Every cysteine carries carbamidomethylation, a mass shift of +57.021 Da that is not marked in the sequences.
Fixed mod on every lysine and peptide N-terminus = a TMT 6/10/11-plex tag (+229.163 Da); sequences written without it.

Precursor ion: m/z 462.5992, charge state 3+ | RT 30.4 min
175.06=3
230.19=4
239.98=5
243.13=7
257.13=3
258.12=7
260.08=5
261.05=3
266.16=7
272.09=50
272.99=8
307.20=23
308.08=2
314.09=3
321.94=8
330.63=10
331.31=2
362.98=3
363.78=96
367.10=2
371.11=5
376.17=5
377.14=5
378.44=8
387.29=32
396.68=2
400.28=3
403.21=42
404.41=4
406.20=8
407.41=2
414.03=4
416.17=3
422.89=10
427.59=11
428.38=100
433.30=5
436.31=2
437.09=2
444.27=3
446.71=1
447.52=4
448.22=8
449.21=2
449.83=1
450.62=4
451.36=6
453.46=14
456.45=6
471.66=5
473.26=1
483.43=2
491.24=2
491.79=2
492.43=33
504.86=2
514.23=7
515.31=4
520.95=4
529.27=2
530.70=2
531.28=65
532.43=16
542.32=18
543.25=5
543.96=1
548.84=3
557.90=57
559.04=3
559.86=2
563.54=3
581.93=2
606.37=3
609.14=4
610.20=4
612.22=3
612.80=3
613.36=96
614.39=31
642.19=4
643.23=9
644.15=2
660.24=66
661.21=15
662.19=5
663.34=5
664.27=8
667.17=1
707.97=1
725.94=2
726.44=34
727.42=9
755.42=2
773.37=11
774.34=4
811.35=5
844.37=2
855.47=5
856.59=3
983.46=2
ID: AVAAALEQMPR
Assignment confidence: 99%
Formula: C57[13C]4H105N16[15N]O17S
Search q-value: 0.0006
Protein match: Dihydrolipoyllysine-residue acetyltransferase component of pyruvate dehydrogenase complex (aceF, P06959)
Position in protein: 466-476
Protein's organism: Escherichia coli
Residues the ladder does not order: A1-V2
Fragment ions: 175.06 = y1, 272.09 = y2, 307.20 = b5^2+, 330.63 = y5^2+, 363.78 = b6^2+, 387.29 = y6^2+, 400.28 = b2, 403.21 = y3, 404.41 = y3 M+1, 422.89 = y7^2+, 428.38 = b7^2+, 492.43 = b8^2+, 531.28 = y4, 532.43 = y4 M+1, 542.32 = b4, 557.90 = b9^2+, 613.36 = b5, 614.39 = b5 M+1, 643.23 = y5-NH3, 644.15 = y5-NH3 M+1, 660.24 = y5, 661.21 = y5 M+1, 726.44 = b6, 727.42 = b6 M+1, 773.37 = y6, 774.34 = y6 M+1, 844.37 = y7, 855.47 = b7, 856.59 = b7 M+1, 983.46 = b8

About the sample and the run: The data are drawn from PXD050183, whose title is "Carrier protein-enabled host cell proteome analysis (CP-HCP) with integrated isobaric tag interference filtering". In terms of species, the sample is from Escherichia coli. Conditions of this sample: strain: DH5-alpha; material: cell lysate digest; medium: LB broth. The proteins had been digested by trypsin. Spectra were recorded on Orbitrap Fusion using CID fragmentation. Fragments were measured at unit resolution, so match them within 0.5 m/z.